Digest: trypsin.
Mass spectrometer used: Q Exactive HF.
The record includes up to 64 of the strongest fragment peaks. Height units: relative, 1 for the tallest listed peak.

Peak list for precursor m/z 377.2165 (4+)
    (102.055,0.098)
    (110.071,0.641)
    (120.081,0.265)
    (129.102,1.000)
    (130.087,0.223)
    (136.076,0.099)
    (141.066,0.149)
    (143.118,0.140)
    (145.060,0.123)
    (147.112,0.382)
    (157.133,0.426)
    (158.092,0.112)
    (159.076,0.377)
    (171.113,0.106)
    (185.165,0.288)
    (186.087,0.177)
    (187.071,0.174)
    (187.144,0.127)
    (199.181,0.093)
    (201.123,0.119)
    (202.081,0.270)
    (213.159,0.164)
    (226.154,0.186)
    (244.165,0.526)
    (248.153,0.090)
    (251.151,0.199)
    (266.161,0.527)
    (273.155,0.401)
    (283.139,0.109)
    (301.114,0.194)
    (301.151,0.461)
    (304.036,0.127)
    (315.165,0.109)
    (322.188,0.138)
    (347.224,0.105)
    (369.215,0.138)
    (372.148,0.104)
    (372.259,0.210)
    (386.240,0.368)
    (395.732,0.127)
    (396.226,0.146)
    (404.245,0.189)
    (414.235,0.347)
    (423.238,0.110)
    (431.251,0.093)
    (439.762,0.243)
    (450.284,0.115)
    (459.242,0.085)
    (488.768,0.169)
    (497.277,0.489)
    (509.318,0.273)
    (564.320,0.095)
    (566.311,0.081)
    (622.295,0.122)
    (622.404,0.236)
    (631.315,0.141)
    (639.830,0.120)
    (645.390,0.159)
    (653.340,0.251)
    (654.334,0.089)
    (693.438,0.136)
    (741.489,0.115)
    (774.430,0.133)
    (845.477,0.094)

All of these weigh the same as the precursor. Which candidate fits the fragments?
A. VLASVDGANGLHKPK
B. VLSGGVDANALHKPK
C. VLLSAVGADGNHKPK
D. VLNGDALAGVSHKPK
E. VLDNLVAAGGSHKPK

Pick B, VLSGGVDANALHKPK. Count the b and y ions that match: 6 for A, 12 for B, 5 for C, 5 for D and 5 for E.

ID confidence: 0.99
Interpreted peaks: 110.071 -> imm(H), 129.102 -> y(1)-H2O, 130.087 -> y(1)-NH3, 147.112 -> y(1), 185.165 -> a(2), 202.081 -> internal-SGG, 213.159 -> b(2), 226.154 -> y(2)-H2O, 244.165 -> y(2), 301.114 -> internal-DAN, 301.151 -> internal-SGGV, 315.165 -> internal-LSGG, 322.188 -> internal-ALH, 347.224 -> y(6)²⁺, 372.148 -> internal-DANA, 372.259 -> y(3), 386.240 -> a(5), 395.732 -> y(7)-NH3²⁺, 396.226 -> b(5)-H2O, 404.245 -> y(7)²⁺, 414.235 -> b(5), 431.251 -> y(8)-NH3²⁺, 439.762 -> y(8)²⁺, 450.284 -> internal-ALHK, 488.768 -> y(9)-NH3²⁺, 497.277 -> y(9)²⁺, 509.318 -> y(4), 566.311 -> y(11)-H2O²⁺, 622.404 -> y(5), 693.438 -> y(6)